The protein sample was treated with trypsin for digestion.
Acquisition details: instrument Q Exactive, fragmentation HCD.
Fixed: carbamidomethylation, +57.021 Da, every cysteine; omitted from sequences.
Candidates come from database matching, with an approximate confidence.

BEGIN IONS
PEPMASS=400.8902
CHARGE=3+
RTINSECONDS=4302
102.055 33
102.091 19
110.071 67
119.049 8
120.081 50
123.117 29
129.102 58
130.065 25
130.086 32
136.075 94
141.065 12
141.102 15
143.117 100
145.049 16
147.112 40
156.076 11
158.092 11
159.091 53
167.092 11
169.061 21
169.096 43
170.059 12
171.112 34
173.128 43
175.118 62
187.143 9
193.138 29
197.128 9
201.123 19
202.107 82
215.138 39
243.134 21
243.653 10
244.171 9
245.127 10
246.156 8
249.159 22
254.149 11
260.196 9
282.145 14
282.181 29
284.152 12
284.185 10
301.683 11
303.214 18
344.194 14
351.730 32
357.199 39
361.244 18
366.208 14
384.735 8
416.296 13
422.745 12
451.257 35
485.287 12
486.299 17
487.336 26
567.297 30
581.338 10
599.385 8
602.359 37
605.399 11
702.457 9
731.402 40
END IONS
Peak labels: 175.12 y1 +R | 303.21 y2 +K | 416.30 y3 +L | 487.34 y4 +A | 244.17 y4++ | 602.36 y5 +D | 301.68 y5++ | 731.40 y6 +E | 366.21 y6++ | 422.75 y7++ +L | 451.26 y8++ +G | 158.09 y1-NH3 | 357.20 y6-H2O++ | 169.06 b2-H2O | 282.15 b3-H2O | 102.06 a1
Sequence: EGLGLEDALKR (prob. 0.99)
Modified residues: none; Theoretical neutral mass: 1199.6510 Da; Precursor mass error: -1.9 ppm; Intensity explained: 24%; Residues the ladder does not order: E1-L3